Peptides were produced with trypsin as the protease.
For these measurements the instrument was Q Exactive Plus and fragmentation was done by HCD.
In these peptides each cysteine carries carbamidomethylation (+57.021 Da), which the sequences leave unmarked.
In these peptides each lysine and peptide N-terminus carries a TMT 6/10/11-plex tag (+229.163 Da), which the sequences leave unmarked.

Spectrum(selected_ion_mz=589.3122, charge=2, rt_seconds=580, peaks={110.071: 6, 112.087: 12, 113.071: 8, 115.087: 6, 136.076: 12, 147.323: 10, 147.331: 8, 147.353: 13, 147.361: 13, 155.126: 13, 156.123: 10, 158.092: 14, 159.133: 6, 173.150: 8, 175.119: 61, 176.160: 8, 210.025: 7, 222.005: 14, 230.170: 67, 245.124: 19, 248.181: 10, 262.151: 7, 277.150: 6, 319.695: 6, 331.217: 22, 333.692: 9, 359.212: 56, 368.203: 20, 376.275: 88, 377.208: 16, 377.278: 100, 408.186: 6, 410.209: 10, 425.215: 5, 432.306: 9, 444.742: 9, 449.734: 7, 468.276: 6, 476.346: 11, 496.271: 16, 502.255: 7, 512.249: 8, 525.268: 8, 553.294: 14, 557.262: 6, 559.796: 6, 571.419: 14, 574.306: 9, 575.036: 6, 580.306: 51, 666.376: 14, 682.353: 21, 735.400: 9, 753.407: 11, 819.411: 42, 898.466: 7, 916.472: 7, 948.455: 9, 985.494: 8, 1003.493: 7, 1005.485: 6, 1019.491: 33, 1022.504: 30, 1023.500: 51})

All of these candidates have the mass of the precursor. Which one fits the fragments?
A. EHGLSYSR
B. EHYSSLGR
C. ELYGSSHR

The answer is A, EHGLSYSR. The matched b and y ions number 16 for A, 8 for B and 6 for C.

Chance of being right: 0.99
Ion assignments: [(110.07, "imm. H"), (112.09, "imm. R-17"), (136.08, "imm. Y"), (158.09, "y1-17"), (175.12, "y1"), (230.17, "intact tag"), (245.12, "y2-17"), (262.15, "y2"), (331.22, "a1"), (333.69, "b4^2"), (359.21, "b1"), (368.20, "b5-18^2"), (377.21, "b5^2"), (408.19, "y3-17"), (410.21, "y7^2"), (425.22, "y3"), (449.73, "b6-18^2"), (468.28, "a2"), (496.27, "b2"), (502.26, "b7^2"), (512.25, "y4"), (553.29, "b3"), (580.31, "prec-18^2"), (666.38, "b4"), (682.35, "y6"), (735.40, "b5-18"), (753.41, "b5"), (819.41, "y7"), (898.47, "b6-18"), (916.47, "b6"), (985.49, "b7-18")]